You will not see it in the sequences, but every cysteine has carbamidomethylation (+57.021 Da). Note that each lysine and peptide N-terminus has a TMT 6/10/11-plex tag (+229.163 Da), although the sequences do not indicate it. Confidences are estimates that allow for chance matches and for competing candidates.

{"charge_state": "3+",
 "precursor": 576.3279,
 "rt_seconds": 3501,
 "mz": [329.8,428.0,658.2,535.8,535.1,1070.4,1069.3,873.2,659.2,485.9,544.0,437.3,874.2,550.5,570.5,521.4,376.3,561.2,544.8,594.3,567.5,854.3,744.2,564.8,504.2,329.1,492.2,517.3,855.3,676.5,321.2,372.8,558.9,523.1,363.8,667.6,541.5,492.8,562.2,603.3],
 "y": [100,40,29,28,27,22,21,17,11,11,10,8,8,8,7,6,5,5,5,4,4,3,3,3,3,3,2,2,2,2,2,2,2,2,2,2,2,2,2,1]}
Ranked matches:
* GQESIEPVPGQK (almost certain, 98%)
PTMs: only the fixed ones
Molecular formula: C70[13C]8H129N17[15N]2O24
Theoretical neutral mass: 1725.9667 Da
Precursor mass error: -2.8 ppm
Cleavages seen: 8 of 11
Protein: Translation initiation factor eIF2B subunit gamma (Eif2b3, B1AUN2)
Position in protein: 135-146
Taxon: Mus musculus
Order not fixed by the main ion series: G1-E3, S4-I5
Annotated peaks:
mz,ion
329.8,y4++
376.3,y1
428.0,y6++ or b6-H2O++
437.3,b6++
485.9,b7++
492.2,y7++
504.2,y2
535.1,b8++
544.0,b3
561.2,y3
562.2,y3 iso1
658.2,y4
659.2,y4 iso1
744.2,b5
854.3,y6
873.2,b6
874.2,b6 iso1
1069.3,b8

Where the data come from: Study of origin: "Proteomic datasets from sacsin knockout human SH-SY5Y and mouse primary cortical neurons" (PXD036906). The sample was sourced from Mus musculus. Proteins were cut into peptides with trypsin. Fragment ions were generated by CID. Low-resolution MS/MS; allow 0.5 m/z on fragment masses.